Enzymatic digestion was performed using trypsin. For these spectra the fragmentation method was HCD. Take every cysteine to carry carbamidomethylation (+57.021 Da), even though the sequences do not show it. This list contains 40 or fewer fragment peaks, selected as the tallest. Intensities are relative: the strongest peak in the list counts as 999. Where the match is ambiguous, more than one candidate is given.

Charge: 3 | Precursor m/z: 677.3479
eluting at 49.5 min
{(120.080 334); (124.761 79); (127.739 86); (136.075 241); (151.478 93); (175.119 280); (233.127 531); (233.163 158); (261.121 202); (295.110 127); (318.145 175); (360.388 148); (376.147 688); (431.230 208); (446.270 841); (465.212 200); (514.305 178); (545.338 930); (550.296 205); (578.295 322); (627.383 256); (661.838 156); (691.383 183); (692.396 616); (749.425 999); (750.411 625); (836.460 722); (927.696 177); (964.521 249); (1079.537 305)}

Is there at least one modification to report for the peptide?
Yes, it carries oxidation on M3.

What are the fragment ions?
120.080 F immonium; 136.075 Y immonium; 175.119 y1; 233.127 PY-CO internal; 233.163 a2; 261.121 PY internal; 295.110 FM[Oxidation] internal; 318.145 M[Oxidation]GL internal; 376.147 PYD internal; 431.230 M[Oxidation]GLI internal; 446.270 y4; 465.212 b4; 545.338 y5; 578.295 b5; 627.383 b6-CH4SO; 691.383 b6; 692.396 y6; 749.425 y7; 836.460 y8; 964.521 y9; 1079.537 y10

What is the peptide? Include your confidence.
1. IFM[Oxidation]GLIPYDQSGFVSAIR (0.99)

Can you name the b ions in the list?
b4, b5 and b6.

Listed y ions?
y1, y4, y5, y6, y7, y8, y9 and y10.

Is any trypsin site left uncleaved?
There are none.